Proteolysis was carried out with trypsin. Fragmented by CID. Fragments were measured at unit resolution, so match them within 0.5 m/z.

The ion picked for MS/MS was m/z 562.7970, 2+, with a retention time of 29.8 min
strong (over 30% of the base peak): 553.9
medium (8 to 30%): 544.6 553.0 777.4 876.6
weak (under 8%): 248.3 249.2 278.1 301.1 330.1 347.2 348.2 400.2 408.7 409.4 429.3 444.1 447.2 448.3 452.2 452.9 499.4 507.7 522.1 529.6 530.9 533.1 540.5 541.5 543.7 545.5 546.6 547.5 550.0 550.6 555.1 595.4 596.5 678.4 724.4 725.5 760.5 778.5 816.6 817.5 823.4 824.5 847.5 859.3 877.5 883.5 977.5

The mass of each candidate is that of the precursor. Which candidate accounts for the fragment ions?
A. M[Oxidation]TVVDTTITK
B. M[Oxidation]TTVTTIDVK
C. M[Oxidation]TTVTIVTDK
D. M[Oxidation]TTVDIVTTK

A, which is M[Oxidation]TVVDTTITK.

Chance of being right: 0.99
What each peak is:
* 553.9 = p-H2O(2+)
* 777.4 = y7
* 876.6 = y8
* 678.4 = y6
* 348.2 = b3
* 249.2 = b2
* 447.2 = b4
* 778.5 = y7 13C
* 330.1 = b3-H2O